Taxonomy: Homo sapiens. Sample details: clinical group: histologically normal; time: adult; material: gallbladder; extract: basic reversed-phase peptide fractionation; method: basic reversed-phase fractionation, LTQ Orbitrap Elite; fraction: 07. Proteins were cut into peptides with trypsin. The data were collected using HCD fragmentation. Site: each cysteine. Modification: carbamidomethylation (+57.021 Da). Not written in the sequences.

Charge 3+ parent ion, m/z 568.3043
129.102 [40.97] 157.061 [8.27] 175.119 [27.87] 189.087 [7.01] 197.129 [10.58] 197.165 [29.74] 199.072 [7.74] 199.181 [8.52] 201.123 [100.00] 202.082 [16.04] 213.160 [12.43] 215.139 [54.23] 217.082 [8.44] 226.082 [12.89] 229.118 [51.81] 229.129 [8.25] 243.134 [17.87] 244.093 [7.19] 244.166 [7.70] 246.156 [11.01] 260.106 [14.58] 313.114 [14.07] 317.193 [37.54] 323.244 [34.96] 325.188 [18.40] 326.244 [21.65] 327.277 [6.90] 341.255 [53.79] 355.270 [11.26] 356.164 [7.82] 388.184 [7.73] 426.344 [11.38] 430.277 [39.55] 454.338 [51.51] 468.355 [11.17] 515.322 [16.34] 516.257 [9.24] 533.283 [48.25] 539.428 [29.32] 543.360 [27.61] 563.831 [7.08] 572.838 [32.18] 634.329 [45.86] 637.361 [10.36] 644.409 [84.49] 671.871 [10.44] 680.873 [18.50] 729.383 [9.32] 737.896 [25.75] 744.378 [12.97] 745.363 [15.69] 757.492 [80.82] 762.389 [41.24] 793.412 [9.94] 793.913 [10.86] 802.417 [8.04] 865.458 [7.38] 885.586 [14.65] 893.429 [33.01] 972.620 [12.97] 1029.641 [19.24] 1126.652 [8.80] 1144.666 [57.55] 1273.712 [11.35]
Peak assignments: 175.119 = y1 +R | 246.156 = y2 +A | 317.193 = y3 +A | 430.277 = y4 +L | 543.360 = y5 +I | 644.409 = y6 +T | 757.492 = y7 +L | 885.586 = y8 +K | 972.620 = y9 +S | 1029.641 = y10 +G | 515.322 = y10 2+ | 1144.666 = y11 +N(deam) | 572.838 = y11 2+ | 1273.712 = y12 +E | 637.361 = y12 2+ | 680.873 = y13 2+ +S | 737.896 = y14 2+ +N | 802.417 = y15 2+ +E | 229.118 = b2 +VE | 729.383 = b14 2+ | 229.129 = y2-NH3 | 1126.652 = y11-H2O | 563.831 = y11-H2O 2+ | 671.871 = y13-H2O 2+ | 793.412 = y15-H2O 2+ | 201.123 = a2 | 189.087 = int(SE-CO) | 197.129 = int(LT-H2O) | 199.072 = int(SE-H2O) | 202.082 = int(NS) | 215.139 = int(LT) | 217.082 = int(SE) | 226.082 = int(EN-H2O) | 244.093 = int(EN) | 388.184 = int(N(deam)GSK) | 793.913 = y15-H2O 2+ isotope
Proposed sequence: VENSEN(deam)GSKLTILAAR [0.99]
Mods: deamidation on N6
Chemical formula: C71H123N21O27
Monoisotopic mass: 1701.8897 Da
Matched intensity: 59%
Bonds covered: 15 of 15
Organism: Homo sapiens
Order taken from the database: none